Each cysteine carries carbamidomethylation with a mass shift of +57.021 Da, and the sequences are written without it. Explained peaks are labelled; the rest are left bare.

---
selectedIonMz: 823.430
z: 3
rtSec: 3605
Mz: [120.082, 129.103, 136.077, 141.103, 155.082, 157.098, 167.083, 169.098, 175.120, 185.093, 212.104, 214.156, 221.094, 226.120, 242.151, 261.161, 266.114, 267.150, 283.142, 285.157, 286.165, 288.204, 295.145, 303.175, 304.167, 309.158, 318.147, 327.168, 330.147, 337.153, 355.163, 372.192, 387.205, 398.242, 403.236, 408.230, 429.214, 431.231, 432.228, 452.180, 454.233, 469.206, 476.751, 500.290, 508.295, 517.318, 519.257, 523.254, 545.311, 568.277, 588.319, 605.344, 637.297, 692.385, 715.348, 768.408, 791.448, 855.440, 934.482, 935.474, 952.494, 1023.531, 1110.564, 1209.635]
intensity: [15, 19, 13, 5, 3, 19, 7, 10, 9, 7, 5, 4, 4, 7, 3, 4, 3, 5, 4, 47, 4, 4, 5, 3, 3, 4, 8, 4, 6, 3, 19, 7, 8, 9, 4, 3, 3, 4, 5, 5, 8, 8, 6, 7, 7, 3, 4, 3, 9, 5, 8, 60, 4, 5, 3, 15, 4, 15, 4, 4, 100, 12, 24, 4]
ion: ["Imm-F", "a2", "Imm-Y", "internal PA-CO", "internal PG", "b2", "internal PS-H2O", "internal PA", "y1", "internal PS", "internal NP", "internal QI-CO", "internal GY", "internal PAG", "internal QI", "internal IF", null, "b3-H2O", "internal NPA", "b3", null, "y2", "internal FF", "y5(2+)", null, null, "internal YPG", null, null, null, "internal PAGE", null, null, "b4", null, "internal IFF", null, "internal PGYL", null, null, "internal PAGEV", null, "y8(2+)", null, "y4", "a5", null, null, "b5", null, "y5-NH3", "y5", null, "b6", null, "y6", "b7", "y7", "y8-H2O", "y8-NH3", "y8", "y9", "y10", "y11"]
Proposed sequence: GVQIFFVNPAGEVSAPSYPGYLR
Conf.: confident
Modifications: none
Chemical formula: C116H170N28O32
Intensity explained: 85%
Order not fixed by the main ion series: G1-V2, N8-E12, G20-Y21

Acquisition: The sample was prepared from Homo sapiens. Tandem mass spectra were obtained by HCD.